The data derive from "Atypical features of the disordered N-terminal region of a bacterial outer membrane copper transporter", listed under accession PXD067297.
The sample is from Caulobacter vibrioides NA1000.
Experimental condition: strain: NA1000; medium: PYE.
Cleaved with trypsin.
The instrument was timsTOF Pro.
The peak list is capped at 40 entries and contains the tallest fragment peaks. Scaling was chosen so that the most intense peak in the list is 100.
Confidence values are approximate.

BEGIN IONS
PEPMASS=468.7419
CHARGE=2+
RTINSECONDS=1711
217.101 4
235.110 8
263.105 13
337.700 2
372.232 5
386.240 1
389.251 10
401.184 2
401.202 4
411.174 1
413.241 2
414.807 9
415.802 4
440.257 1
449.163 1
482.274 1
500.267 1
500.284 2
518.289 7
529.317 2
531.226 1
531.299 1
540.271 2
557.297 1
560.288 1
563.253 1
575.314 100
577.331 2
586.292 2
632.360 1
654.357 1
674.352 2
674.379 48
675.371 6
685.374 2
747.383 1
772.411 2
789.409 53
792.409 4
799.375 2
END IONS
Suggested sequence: FDVGEITR
Est. probability: 99%
Could also be: n/a
Calculated monoisotopic mass: 935.4712 Da | Precursor mass error: -2.1 ppm | Matched intensity: 80% | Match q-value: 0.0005 | From protein: Type I secretion outer membrane protein rsaFb (rsaFb, A0A0H3C7S5) | Residues: 177-184 | Species: Caulobacter vibrioides
Fragment assignments:
  389.251 y3
  518.289 y4
  575.314 y5
  674.379 y6
  337.700 y6^2
  789.409 y7
  263.105 b2
  500.284 y4-H2O
  557.297 y5-H2O
  401.184 b4-H2O
  235.110 a2
  401.202 int(GEIT)